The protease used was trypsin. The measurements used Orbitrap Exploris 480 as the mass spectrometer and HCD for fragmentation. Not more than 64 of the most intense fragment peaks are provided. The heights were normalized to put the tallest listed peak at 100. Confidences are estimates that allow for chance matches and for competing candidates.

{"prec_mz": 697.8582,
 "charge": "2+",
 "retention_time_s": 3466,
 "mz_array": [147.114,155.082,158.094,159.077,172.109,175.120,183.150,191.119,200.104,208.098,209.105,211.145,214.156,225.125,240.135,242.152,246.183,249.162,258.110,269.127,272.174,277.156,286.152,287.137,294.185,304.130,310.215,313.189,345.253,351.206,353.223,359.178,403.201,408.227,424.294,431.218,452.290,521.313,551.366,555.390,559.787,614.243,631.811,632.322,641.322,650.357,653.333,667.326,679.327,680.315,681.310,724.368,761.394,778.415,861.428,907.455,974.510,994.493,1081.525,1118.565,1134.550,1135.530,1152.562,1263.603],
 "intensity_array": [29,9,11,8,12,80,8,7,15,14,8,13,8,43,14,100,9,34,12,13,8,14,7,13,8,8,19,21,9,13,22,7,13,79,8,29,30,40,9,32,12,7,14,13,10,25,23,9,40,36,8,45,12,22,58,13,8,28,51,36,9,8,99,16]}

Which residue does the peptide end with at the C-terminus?
Arginine, R.

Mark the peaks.
175.12,y1
653.33,y5
724.37,y6
861.43,y7
431.22,y7++
974.51,y8
1118.57,y10
559.79,y10++
641.32,y11++
277.16,b2
158.09,y1-NH3
403.20,b4-H2O
249.16,a2

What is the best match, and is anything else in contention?
#1 LYGSIHASEYVR, confident
Probably mixed in: IQASSEQEIGGFK (2+, m/z 697.35): y1 147.11, b2 242.15, y2 294.19, b3 313.19, y3 351.21, y4 408.23, y5 521.31, y6 650.36, y7 778.42, y8 907.46, y9 994.49, y10 1081.53, y11 1152.56